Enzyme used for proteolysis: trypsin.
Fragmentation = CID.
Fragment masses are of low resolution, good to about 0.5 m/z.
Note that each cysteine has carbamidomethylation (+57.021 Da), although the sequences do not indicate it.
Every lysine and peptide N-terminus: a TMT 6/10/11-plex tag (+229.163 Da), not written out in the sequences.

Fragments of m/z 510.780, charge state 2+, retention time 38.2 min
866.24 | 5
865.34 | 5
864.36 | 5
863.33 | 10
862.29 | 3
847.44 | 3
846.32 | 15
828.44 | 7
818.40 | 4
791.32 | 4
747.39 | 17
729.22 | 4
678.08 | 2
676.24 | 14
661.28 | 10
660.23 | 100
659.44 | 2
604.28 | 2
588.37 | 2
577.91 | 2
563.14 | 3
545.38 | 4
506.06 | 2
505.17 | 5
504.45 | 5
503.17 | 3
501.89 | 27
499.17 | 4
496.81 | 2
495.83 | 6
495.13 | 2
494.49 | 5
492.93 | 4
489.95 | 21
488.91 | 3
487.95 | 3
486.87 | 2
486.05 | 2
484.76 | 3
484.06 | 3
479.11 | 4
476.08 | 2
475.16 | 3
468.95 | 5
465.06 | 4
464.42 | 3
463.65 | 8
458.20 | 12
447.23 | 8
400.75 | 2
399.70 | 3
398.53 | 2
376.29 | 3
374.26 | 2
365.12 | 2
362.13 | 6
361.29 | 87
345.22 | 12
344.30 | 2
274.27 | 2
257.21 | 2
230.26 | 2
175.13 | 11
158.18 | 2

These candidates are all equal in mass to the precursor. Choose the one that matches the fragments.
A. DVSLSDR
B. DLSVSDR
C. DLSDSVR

Pick C, DLSDSVR.

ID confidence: 99%
Labelled peaks: {"660.23": "b(4)", "361.29": "y(3)", "501.89": "prec-H2O 2+", "747.39": "b(5)", "846.32": "b(6)", "676.24": "y(6)", "345.22": "b(1)", "458.20": "b(2)", "175.13": "y(1)", "661.28": "b(4) iso1", "828.44": "b(6)-H2O", "362.13": "y(3) iso1", "563.14": "y(5)", "847.44": "b(6) iso1"}